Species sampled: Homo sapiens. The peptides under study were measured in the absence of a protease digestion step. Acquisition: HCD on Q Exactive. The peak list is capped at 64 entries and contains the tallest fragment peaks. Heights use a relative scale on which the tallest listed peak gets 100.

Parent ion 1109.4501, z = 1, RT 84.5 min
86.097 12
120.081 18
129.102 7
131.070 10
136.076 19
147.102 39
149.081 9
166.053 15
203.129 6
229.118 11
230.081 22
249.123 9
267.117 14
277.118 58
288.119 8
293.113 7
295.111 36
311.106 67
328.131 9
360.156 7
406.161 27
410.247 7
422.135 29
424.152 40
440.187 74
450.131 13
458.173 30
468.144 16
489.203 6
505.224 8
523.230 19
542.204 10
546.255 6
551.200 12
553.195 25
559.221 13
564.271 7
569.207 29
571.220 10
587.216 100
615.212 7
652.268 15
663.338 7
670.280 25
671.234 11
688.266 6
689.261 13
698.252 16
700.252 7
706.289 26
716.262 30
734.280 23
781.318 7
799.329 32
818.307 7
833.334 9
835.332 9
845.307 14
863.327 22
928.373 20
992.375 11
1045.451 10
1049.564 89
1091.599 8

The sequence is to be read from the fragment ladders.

The precursor at m/z 1109.4501, charge 1+, has a neutral mass of 1108.443 Da.

y-ion series, C-terminus onward, starting at 19.018 (water plus a proton):
y 523.230: +504.212 = a gap (residues unknown)
y 670.280: +147.050 = M(+15.99)
y 833.334: +163.054 = Y
MH+ - last y ion: 276.12 = tentatively E + F, order unknown

b series, N-terminal residue first, counted from a proton (1.007):
b2 277.118: +276.111 = tentatively E + F, order unknown
b3 440.187: +163.069 = Y
b4 587.216: +147.029 = M(+15.99)
b5 734.280: +147.064 = F
b6 863.327: +129.047 = E
b7 992.375: +129.048 = E
The gap from the last b ion to the whole peptide (MH+, less water) is 99.06, which corresponds to V

So far the sequence reads <276.111>YM[Oxidation]FEEV, with masses in place of the unread parts.

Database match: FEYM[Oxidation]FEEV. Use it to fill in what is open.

- FE: calculated 276.111, observed 276.111
Total: 1108.442 Da calculated, 1108.443 Da from the precursor.

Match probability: 0.99
Peak identities:
587.216  b4
440.187  b3
277.118  b2
424.152  int M[Oxidation]FE
799.329  b6-CH4SO
716.262  b5-H2O
458.173  int YM[Oxidation]F
569.207  b4-H2O
406.161  int FEE
706.289  a5
553.195  int M[Oxidation]FEE
670.280  y5
734.280  b5
863.327  b6
928.373  b7-CH4SO
136.076  imm(Y)
523.230  y4
120.081  imm(F)
652.268  y5-H2O
845.307  b6-H2O
559.221  a4
992.375  b7
229.118  y2-H2O
1045.451  parent-CH4SO
833.334  y6
835.332  a6
249.123  a2
505.224  y4-H2O